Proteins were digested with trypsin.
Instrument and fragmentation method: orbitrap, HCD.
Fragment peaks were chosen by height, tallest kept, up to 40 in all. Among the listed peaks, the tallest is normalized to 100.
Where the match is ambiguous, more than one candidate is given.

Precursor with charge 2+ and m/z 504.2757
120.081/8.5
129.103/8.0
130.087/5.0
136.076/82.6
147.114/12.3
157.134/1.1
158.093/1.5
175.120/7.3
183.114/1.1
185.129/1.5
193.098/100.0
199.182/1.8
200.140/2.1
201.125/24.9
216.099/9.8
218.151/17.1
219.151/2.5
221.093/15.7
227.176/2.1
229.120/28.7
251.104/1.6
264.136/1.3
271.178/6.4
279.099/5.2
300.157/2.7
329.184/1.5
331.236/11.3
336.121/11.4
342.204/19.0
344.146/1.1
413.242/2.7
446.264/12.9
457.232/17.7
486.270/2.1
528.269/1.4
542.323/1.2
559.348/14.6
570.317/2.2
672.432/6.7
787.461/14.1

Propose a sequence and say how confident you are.
GYDILDLAK (prob. 99%)

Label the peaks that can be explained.
y1-H2O 129.10, y1-NH3 130.09, Imm-Y 136.08, y1 147.11, LA-CO internal 157.13, LA internal 185.13, a2 193.10, IL-CO internal 199.18, y2-H2O 200.14, y2-NH3 201.13, y2 218.15, b2 221.09, IL internal 227.18, DI internal 229.12, YD-CO internal 251.10, YD internal 279.10, DLA internal 300.16, y3 331.24, b3 336.12, DIL internal 342.20, LDLA internal 413.24, y4 446.26, DILD internal 457.23, y5-NH3 542.32, y5 559.35, y6 672.43, y7 787.46